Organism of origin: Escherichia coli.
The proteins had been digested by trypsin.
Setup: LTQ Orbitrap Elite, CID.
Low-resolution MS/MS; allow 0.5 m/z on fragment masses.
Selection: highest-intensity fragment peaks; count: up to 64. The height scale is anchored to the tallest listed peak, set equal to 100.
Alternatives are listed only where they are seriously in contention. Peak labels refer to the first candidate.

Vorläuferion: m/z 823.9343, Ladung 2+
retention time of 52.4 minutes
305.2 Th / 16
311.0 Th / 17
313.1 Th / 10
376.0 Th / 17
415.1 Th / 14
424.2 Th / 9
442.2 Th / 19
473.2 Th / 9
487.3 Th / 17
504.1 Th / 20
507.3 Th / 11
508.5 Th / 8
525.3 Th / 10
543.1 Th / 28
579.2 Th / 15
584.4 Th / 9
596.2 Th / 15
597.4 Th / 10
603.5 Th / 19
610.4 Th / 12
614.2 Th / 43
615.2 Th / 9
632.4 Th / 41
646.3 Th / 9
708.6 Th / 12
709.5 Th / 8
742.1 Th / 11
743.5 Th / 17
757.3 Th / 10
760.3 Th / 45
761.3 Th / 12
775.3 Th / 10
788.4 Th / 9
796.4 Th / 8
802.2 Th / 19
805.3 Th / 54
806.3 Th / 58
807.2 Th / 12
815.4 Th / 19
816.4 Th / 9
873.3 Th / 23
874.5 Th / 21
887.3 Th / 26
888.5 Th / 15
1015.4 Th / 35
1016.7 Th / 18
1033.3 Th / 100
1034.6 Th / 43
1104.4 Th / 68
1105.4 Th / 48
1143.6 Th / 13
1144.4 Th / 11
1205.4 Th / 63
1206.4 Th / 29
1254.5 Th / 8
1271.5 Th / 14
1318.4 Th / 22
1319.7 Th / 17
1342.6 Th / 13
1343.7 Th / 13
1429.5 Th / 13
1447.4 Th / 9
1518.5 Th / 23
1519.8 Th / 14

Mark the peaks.
305.2 -> y3; 311.0 -> b3-H2O; 376.0 -> y4; 442.2 -> b4; 504.1 -> y5; 543.1 -> b5; 596.2 -> b6-H2O; 614.2 -> b6; 632.4 -> y6; 757.3 -> b7-NH3; 760.3 -> y7; 761.3 -> y7 13C; 873.3 -> y8; 887.3 -> b8; 888.5 -> b8 13C; 1015.4 -> b9; 1033.3 -> y9; 1104.4 -> y10; 1105.4 -> y10 13C; 1205.4 -> y11; 1206.4 -> y11 13C; 1254.5 -> b11-NH3; 1271.5 -> b11; 1318.4 -> y12; 1342.6 -> b12; 1343.7 -> b12 13C; 1429.5 -> b13; 1447.4 -> y13; 1518.5 -> y14

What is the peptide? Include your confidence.
- KAELTAC[Carbamidomethyl]LQQQASAK - 99%

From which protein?
Probable ATP-binding protein YheS (yheS, P63390), residues 596 to 610.

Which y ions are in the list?
y3, y4, y5, y6, y7, y8, y9, y10, y11, y12, y13 and y14.

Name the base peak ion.
At m/z 1033.3: y9, corresponding to the last 9 residues (CLQQQASAK), charge 1+.

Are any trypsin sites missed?
The sequence shows 1: after K1.